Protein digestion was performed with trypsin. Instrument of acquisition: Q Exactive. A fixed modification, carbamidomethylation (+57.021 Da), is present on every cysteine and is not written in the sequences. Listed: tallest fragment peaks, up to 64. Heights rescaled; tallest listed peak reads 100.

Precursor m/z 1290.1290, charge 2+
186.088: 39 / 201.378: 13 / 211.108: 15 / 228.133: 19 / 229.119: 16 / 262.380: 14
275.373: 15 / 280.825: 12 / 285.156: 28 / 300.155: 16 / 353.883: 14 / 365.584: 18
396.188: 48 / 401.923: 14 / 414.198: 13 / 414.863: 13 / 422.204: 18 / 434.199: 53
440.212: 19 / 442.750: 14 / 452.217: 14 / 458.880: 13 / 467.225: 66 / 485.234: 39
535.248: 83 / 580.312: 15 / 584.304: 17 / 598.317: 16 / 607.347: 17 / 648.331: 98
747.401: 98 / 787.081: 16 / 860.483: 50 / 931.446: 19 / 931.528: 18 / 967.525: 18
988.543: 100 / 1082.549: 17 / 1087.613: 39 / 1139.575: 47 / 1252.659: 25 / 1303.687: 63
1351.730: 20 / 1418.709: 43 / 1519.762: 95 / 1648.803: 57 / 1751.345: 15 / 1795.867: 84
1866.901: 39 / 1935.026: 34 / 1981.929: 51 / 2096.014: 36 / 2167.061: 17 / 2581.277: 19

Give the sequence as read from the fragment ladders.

The precursor appears at m/z 1290.1290 with charge 2+; its neutral mass is 2578.243 Da.

y ions read from the C-terminal end; the starting point is water plus a proton (19.018):
y? 434.199: +415.181 = residues not identified by this step
y? 535.248: +101.049 = T
y? 648.331: +113.083 = L/I
y? 747.401: +99.070 = V
y? 860.483: +113.082 = L/I
y? 931.528: +71.045 = A
y? 988.543: +57.015 = G
y? 1087.613: +99.070 = V
y? 1303.687: +216.074 = a gap that fits D + T, or E + S (order open)
y? 1418.709: +115.022 = D
y? 1519.762: +101.053 = T
y? 1648.803: +129.041 = E
y? 1795.867: +147.064 = F
y? 1866.901: +71.034 = A
y? 1981.929: +115.028 = D
What is left from the last y ion to MH+: 597.32 = residues not identified by this step

The b series goes from the N-terminus, and its starting value is a proton (1.007):
b2 229.119: +228.112 = a gap that fits D + L/I, or E + V, or M + P (order open)
b4 414.198: +185.079 = a gap that fits A + N, or G + Q (order open)
b5 485.234: +71.036 = A
b6 598.317: +113.083 = L/I
b? 931.446: +333.129 = a gap that fits F + W, or M(+15.99) + W (order open)

Combined: <gap 228.112><gap 185.079>ALDAFETD<gap 216.074>VGALVLT<gap 415.181>. These steps give only the mass of each gap. Read L as L or I.

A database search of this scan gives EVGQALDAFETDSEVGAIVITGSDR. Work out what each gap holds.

EV accounts for the 228.112 gap (calc. 228.111).
GQ accounts for the 185.079 gap (calc. 185.080).
SE accounts for the 216.074 gap (calc. 216.075).
GSDR accounts for the 415.181 gap (calc. 415.182).
Peptide mass: 2578.240 Da (calculated).

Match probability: 99%
Annotation:
ion	m/z
GQ internal	186.088
b2-H2O	211.108
VGA internal	228.133
b2	229.119
VGQ internal	285.156
ALD internal	300.155
b4-H2O	396.188
b4	414.198
y4	434.199
b5-H2O	467.225
b5	485.234
y5	535.248
b6-H2O	580.312
b6	598.317
y6	648.331
y7	747.401
y8	860.483
b9	931.446
y9	931.528
y10	988.543
y11	1087.613
y13	1303.687
y14	1418.709
y15	1519.762
y16	1648.803
y17	1795.867
y18	1866.901
y19	1981.929